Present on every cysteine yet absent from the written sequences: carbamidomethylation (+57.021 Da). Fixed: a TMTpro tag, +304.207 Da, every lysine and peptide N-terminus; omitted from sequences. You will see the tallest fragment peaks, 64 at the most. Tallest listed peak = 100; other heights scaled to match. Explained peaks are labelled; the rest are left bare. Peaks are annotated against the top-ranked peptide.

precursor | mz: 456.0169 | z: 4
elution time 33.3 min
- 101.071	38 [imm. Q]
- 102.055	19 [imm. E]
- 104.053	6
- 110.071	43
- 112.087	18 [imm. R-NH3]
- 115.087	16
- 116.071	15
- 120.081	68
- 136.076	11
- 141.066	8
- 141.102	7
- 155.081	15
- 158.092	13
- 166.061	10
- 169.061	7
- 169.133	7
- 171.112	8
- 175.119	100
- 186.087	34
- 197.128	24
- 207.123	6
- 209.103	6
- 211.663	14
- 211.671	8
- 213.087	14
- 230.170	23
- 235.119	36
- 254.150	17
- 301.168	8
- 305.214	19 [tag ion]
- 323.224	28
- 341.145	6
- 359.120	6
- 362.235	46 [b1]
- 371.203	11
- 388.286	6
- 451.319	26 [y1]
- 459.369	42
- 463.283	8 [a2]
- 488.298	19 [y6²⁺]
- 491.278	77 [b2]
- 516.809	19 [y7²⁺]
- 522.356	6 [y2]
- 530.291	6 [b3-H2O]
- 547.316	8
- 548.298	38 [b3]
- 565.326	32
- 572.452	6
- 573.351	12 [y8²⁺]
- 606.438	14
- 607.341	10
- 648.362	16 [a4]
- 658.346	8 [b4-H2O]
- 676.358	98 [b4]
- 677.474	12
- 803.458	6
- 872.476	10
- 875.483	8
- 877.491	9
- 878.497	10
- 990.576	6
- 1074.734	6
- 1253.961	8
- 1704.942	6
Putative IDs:
#1 GEGQLGPAERAK (almost certain)
Mods: only the fixed ones; Formula: C66[13C]14H135N19[15N]4O24; Intensity explained: 38%; Bonds covered: 8 of 11; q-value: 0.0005; Source protein: Elongation factor 2 (EEF2, P13639); Position in protein: 240-251; Neutral mass: 1820.038 Da

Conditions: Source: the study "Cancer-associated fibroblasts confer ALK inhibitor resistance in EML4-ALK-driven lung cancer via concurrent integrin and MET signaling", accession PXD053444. The material is from Homo sapiens. Conditions of this sample: run type: fraction series; extract: whole proteome (no phospho-enrichment); tmt channels: vehicle (DMSO) or ALK inhibitor (AL1), monoculture or coculture with fibroblasts, 4 replicates each; fraction: 11. The digesting enzyme was trypsin. Spectra were acquired by HCD fragmentation; the instrument was Q Exactive.